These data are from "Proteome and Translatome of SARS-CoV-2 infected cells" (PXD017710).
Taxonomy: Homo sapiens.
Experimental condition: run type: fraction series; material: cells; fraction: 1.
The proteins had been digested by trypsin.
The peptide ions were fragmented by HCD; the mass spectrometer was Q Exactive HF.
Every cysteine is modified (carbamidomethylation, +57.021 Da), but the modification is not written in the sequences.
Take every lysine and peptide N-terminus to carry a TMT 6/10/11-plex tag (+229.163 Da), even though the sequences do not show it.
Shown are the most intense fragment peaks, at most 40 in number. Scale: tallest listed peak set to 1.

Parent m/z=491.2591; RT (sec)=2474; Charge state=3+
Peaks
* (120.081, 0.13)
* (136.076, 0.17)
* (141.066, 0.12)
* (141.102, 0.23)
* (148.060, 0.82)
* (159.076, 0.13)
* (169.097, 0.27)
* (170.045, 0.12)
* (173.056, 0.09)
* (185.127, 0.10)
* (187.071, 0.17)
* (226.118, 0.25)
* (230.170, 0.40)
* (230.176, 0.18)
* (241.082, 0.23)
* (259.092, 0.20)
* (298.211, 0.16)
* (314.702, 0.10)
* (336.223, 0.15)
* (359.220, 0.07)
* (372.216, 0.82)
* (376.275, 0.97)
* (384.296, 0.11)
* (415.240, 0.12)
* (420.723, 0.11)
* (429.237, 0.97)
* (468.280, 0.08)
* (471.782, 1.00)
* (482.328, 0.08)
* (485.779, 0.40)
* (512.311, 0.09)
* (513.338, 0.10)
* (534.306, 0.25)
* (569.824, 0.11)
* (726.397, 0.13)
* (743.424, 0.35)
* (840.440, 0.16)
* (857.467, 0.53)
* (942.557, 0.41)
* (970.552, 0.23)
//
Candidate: RIEDNLPAGEE
Confidence: very strong, 99%
Runners-up: -
Formula: C59[13C]4H103N16[15N]O23
Calculated mass: 1470.7517 Da
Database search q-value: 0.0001
Source protein: Trafficking protein particle complex subunit 3 (TRAPPC3, O43617)
Location: 170-180
Protein's organism: Homo sapiens
Neutral mass: 1470.755 Da
Order not shown by the fragments: R1-E3, G9-E10
Ion assignments:
internal PA-CO 141.10
y1 148.06
internal GE-CO 159.08
internal PA 169.10
internal GE 187.07
internal PAG 226.12
cleaved tag 230.17
y2-H2O 259.09
b3 2+ 314.70
b4 2+ 372.22
b5-NH3 2+ 420.72
b5 2+ 429.24
b2-NH3 482.33
b6 2+ 485.78
b7 2+ 534.31
b8 2+ 569.82
b4-NH3 726.40
b4 743.42
b5-NH3 840.44
b5 857.47
a6 942.56
b6 970.55